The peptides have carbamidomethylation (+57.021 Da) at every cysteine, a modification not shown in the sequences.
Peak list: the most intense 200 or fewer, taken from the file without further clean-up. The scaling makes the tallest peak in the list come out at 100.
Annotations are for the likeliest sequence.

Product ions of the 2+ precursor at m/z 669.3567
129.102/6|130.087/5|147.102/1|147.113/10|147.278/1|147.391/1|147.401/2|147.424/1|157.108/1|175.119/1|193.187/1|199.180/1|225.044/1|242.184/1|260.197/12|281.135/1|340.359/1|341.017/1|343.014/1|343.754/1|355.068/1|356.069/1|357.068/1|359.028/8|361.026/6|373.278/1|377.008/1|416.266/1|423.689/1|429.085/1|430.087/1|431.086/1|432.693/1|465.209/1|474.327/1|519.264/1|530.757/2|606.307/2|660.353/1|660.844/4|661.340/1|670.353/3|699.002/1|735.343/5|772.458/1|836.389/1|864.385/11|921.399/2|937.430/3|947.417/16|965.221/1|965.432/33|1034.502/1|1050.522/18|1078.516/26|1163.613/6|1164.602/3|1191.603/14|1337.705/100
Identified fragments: y1 +K (147.113) | y2 +L (260.197) | y3 +I (373.278) | y4 +T (474.327) | b5 (519.264) | b7 +SE (735.343) | b8 +E (864.385) | b8++ (432.693) | b9 +T (965.432) | b10 +I (1078.516) | b11 +L (1191.603) | y1-H2O (129.102) | y1-NH3 (130.087) | y2-H2O (242.184) | b8-H2O++ (423.689) | b9-H2O (947.417) | b10-H2O++ (530.757) | a8 (836.389) | a10 (1050.522) | a11 (1163.613) | precursor-H2O++ (660.353) | precursor-NH3++ (660.844) | precursor (1337.705) | precursor-NH3++ iso1 (661.340)
Proposed peptide: RFGSASEETILK
How sure: high, 99%
Calculated monoisotopic mass: 1336.6987 Da; Matched intensity: 85%; Bonds covered: 6 of 11; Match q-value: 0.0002; Order not shown by the fragments: R1-A5, S6-E7

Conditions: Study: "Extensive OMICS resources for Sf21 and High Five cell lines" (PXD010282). Species in the dataset: Spodoptera frugiperda and Trichoplusia ni. Sample conditions: strain: High Five; material: cells; extract: tryptic peptides, high pH reversed-phase prefractionated; method: MaxQuant Andromeda peak list, HCD FTMS. Proteins were proteolysed with trypsin. Peaks come from MaxQuant's processed lists, in which most multiply charged fragments are given as 1+.